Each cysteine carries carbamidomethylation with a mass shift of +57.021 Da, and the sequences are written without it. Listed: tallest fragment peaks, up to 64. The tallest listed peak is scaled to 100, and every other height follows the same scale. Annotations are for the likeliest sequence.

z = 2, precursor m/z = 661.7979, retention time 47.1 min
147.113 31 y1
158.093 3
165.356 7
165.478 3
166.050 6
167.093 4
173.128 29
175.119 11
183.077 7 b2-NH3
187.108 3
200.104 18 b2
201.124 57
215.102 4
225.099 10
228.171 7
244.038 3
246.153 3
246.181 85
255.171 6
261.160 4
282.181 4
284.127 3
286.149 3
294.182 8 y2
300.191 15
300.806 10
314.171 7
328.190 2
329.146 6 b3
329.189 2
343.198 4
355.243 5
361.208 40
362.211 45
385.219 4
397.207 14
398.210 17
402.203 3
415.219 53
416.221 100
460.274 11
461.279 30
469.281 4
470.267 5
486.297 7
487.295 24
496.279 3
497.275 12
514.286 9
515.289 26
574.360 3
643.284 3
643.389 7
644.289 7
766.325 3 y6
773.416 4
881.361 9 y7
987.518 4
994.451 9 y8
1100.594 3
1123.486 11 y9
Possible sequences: {"AQEIDQS(fo)NDFK": "doubtful, 35%"}
Observed mass: 1321.581 Da

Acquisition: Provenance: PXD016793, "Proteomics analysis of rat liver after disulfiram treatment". The sample derives from Rattus norvegicus. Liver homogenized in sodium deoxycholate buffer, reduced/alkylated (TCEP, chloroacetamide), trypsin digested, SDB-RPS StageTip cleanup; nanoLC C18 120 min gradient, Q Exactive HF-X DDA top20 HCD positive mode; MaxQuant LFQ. The sample: strain: Sprague-Dawley; material: liver; treatment: none (standard diet alone); dose: 0 mg/kg body weight; medium: standard diet; time: 12 weeks. The digestion used trypsin. Fragmented using HCD.